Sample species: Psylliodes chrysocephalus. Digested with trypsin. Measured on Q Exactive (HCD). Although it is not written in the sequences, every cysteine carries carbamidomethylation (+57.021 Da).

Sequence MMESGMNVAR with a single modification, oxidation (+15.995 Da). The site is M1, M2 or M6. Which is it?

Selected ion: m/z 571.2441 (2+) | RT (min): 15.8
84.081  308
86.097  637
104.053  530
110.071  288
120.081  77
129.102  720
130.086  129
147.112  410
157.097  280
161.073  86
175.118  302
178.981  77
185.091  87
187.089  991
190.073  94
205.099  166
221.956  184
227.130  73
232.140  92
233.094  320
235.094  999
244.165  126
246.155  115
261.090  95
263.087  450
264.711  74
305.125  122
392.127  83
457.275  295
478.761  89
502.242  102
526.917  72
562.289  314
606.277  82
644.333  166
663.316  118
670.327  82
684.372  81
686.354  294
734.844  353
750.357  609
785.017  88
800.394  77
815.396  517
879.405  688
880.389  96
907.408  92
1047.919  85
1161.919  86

Ion evidence (b2 at 263.087, y7 at 750.357 and y8 at 879.405) fits M6, not M2. The modification must be on M6, not on M1, to fit b2 at 263.087, y7 at 750.357 and y8 at 879.405. It sits on M6: MMESGM[Oxidation]NVAR.

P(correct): 99%
Ion assignments: 235.094 [a2], 879.405 [y8], 750.357 [y7], 104.053 [immonium M], 815.396 [y8-CH4SO], 263.087 [b2], 175.118 [y1], 686.354 [y7-CH4SO], 663.316 [y6], 246.155 [y2], 392.127 [b3]